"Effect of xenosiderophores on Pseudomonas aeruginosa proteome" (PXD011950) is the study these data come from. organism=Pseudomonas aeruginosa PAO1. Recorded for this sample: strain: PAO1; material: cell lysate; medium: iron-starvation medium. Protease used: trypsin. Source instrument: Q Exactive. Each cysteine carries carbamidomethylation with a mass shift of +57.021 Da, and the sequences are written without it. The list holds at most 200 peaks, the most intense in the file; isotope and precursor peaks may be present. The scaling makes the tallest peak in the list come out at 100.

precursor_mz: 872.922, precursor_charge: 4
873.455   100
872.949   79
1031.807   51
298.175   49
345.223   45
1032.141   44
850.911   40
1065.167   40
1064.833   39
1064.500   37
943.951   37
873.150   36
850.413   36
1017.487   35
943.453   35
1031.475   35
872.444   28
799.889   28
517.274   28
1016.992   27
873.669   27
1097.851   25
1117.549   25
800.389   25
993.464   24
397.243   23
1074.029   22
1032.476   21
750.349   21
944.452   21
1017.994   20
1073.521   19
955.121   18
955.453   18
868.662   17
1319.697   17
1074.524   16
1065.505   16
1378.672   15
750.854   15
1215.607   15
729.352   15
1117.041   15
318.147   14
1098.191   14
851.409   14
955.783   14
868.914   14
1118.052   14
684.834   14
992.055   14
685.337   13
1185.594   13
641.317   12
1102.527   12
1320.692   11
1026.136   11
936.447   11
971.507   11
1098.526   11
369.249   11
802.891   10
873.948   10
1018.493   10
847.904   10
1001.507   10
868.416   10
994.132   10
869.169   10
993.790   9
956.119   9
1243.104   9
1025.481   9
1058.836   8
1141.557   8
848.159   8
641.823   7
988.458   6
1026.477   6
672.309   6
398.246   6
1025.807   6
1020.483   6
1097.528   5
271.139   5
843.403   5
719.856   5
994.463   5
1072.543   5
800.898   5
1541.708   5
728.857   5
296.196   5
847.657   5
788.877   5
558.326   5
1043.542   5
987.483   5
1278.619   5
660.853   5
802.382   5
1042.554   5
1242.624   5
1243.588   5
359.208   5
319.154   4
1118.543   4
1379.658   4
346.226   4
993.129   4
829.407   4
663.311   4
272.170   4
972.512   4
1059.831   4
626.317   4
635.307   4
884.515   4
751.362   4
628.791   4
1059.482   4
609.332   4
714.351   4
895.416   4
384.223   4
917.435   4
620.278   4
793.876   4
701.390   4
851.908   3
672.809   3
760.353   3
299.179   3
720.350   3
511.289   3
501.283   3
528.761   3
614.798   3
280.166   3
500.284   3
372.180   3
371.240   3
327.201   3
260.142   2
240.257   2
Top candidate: TPVVNN[Deamidated]GGGHANHSLFWTVMSPQGGGRPDGDLGR (likely, 80%); else TPVVNNGGGHAN[Deamidated]HSLFWTVMSPQGGGRPDGDLGR (long shot, 10%)
Positional isomers that this scan does not fully resolve.
Source protein: Superoxide dismutase [Mn] (sodA, P53652) | Location: 69-102
Fragment assignments (top candidate): 280.166 (b3-H2O), 296.196 (int. PVV), 298.175 (b3), 299.179 (b3 iso1), 318.147 (int. VMS), 319.154 (int. VMS iso1), 345.223 (y3), 346.226 (y3 iso1), 369.249 (a4), 397.243 (b4), 398.246 (b4 iso1), 511.289 (b5), 517.274 (y5), 528.761 (y11(2+)), 620.278 (b13-NH3(2+)), 626.317 (b6), 628.791 (b13(2+)), 641.317 (y13(2+)), 641.823 (y13(2+) iso1), 663.311 (b14-H2O(2+)), 672.309 (b14(2+)), 672.809 (b14(2+) iso1), 684.834 (y14(2+)), 685.337 (y14(2+) iso1), 719.856 (b15-H2O(2+)), 728.857 (b15(2+)), 729.352 (y7), 750.349 (y15(2+)), 750.854 (y15(2+) iso1), 751.362 (y15(2+) iso2), 793.876 (b16-NH3(2+)), 799.889 (y16(2+)), 800.389 (y16(2+) iso1), 802.382 (b16(2+)), 847.657 (y33(4+)), 847.904 (y33(4+) iso1), 848.159 (y33(4+) iso2), 850.413 (y17(2+)), 850.911 (y17(2+) iso1), 851.409 (y17(2+) iso2), 851.908 (y17(2+) iso3), 868.416 (precursor-H2O(4+)), 868.662 (precursor-NH3(4+)), 868.914 (precursor-NH3(4+) iso1), 869.169 (precursor-NH3(4+) iso2), 895.416 (b17(2+)), 943.453 (y18(2+)), 943.951 (y18(2+) iso1), 944.452 (y18(2+) iso2), 955.121 (y28(3+)), 955.453 (y28(3+) iso1), 955.783 (y28(3+) iso2), 956.119 (y28(3+) iso3), 988.458 (b11-NH3), 993.464 (y29(3+)), 993.790 (y29(3+) iso1), 994.132 (y29(3+) iso2), 994.463 (y29(3+) iso3), 1016.992 (y19(2+)), 1017.487 (y19(2+) iso1), 1017.994 (y19(2+) iso2), 1018.493 (y19(2+) iso3), 1031.475 (y30(3+)), 1031.807 (y30(3+) iso1), 1032.141 (y30(3+) iso2), 1032.476 (y30(3+) iso3), 1064.500 (y31(3+)), 1064.833 (y31(3+) iso1), 1065.167 (y31(3+) iso2), 1065.505 (y31(3+) iso3), 1073.521 (y20(2+)), 1074.029 (y20(2+) iso1), 1074.524 (y20(2+) iso2), 1097.528 (y32(3+)), 1117.041 (y21(2+)), 1117.549 (y21(2+) iso1), 1118.052 (y21(2+) iso2), 1185.594 (y22(2+))